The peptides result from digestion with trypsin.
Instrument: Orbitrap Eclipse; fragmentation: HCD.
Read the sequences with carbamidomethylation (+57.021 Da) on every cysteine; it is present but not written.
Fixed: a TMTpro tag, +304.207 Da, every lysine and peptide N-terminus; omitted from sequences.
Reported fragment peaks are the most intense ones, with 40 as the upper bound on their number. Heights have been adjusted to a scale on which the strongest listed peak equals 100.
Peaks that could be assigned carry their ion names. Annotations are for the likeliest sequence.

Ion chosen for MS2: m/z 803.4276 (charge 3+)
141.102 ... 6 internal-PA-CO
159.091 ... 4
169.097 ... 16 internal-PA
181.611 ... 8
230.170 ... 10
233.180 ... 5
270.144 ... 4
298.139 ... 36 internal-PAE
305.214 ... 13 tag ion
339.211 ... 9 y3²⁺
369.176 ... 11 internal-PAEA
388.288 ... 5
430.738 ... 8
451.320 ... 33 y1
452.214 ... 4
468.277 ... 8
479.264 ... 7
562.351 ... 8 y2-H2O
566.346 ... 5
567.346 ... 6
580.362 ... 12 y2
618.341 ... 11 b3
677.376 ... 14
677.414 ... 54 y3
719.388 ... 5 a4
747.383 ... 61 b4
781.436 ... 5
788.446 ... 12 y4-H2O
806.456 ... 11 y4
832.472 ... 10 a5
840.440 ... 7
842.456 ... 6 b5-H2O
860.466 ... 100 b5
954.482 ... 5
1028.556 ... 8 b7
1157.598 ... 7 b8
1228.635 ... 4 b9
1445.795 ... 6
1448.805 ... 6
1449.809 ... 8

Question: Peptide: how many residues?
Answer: The peptide has 17 residues.

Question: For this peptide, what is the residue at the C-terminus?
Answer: K, that is, lysine.

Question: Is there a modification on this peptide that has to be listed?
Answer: Nope.

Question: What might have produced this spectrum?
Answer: PSEELPAEATSSVEPEK (high)